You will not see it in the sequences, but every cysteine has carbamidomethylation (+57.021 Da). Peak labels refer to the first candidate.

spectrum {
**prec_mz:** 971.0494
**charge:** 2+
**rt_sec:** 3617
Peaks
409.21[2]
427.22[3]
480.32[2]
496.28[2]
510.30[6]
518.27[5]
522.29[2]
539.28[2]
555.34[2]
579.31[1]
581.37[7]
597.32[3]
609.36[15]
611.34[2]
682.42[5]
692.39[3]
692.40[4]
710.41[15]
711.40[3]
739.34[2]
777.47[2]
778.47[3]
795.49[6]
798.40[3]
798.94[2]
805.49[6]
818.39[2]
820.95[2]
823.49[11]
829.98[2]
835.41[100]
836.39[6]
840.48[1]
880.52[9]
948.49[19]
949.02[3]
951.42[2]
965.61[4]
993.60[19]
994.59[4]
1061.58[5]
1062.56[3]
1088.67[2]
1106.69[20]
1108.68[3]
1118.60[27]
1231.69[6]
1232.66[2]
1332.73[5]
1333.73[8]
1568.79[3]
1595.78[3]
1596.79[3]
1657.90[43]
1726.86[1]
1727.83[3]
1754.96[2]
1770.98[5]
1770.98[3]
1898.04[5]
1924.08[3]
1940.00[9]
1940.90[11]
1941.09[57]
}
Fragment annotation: 518.27 y5 | 835.41 y8 +PGY | 948.49 y9 +I | 1061.58 y10 +L | 1118.60 y11 +G | 1231.69 y12 +L | 1332.73 y13 +T | 1657.90 y16 +PEV | 1770.98 y17 +L | 510.30 b5 | 609.36 b6 +V | 710.41 b7 +T | 823.49 b8 +L | 880.52 b9 +G | 993.60 b10 +L | 1106.69 b11 +I | 818.39 y8-17 | 522.29 y10-18^2 | 820.95 y16-17^2 | 692.40 b7-18 | 805.49 b8-18 | 1088.67 b11-18 | 581.37 a6 | 682.42 a7 | 965.61 a10 | 1941.09 p | 427.22 internal-PEVT | 1333.73 y13+i
Interpretation: LGLPEVTLGLIPGYGGTQR
Confidence in the match: very high, 99%
Not ruled out: none in contention
Molecular formula: C88H145N23O26; Calculated mass: 1940.0731 Da; Mass error: +5.7 ppm

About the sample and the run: In terms of species, the sample is from Chryseobacterium nematophagum. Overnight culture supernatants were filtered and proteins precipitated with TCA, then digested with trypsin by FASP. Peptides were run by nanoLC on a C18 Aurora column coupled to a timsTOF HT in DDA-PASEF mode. Conditions of this sample: material: culture supernatant (secreted proteins); time: overnight culture; extract: TCA precipitation. The digest was prepared with trypsin. Data acquired on timsTOF HT.